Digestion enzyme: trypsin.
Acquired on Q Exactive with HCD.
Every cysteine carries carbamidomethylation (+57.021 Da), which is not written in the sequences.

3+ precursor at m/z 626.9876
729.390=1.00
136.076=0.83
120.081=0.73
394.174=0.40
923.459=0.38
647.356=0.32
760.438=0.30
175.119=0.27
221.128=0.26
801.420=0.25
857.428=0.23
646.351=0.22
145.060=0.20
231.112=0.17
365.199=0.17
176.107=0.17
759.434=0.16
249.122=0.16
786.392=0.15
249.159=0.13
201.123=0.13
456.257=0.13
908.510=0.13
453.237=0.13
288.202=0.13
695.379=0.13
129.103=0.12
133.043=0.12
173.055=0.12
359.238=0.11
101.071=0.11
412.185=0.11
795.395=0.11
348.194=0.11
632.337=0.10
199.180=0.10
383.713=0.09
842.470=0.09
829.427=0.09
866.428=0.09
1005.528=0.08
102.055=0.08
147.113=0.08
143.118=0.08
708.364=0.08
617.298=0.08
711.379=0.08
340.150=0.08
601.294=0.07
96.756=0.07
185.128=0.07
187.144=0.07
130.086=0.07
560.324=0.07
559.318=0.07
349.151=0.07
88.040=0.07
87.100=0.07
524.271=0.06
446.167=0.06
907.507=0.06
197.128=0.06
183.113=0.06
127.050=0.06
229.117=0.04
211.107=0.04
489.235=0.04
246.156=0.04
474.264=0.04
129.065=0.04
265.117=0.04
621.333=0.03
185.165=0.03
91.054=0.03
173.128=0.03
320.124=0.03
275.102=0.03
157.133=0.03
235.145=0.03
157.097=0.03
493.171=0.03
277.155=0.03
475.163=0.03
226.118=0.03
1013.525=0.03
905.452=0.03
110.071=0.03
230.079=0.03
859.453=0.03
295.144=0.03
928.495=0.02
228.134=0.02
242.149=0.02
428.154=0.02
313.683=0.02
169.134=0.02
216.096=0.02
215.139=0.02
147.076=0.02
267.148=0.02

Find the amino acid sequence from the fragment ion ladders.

Converting the precursor at m/z 626.9876 (3+) to neutral mass gives 1877.941 Da.

With water plus a proton (19.018) as the starting point, the y ladder from the C-terminus reads:
y1 175.119: +156.101 = R
y2 246.156: +71.037 = A
y3 359.238: +113.082 = L/I
y4 474.264: +115.026 = D
y5 621.333: +147.069 = F
y6 708.364: +87.031 = S
y7 795.395: +87.031 = S
y8 866.428: +71.033 = A
y9 923.459: +57.031 = G
Spacing between the final y ion and MH+: 955.49 = unidentified residues

b-ion ladder, read starting at the N-terminus, from a single proton (1.007):
b 456.257: +455.250 = unidentified residues
b 786.392: +330.135 = unidentified residues
b 857.428: +71.036 = A
b 1013.525: +156.097 = a mass that would fit R, or G + V

From b 857.428, y 923.459 and the neutral mass: 99.07 = V

The steps fix (455.250 Da)(330.135 Da)AVGASSFDLAR, where a mass stands for residues that they leave open. Leu and Ile weigh the same, so both are written L.

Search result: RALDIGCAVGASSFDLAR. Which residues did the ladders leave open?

455.250: RALD, 455.249 by calculation
330.135: IGC[+57.0215], 330.136 by calculation
The whole peptide comes to 1877.942 Da, against 1877.941 measured.

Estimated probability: 0.99
What each peak is:
imm. F	120.081
y9	923.459
y1	175.119
b8	857.428
b7	786.392
b4	456.257
imm. C(cam)	133.043
y3	359.238
y7	795.395
a8	829.427
y8	866.428
y6	708.364
imm. D	88.040
int. DIGC	446.167
y2	246.156
y4	474.264
y5	621.333
b10	1013.525
y9-H2O	905.452
int. AVG	228.134
b6++	313.683
int. GAS	216.096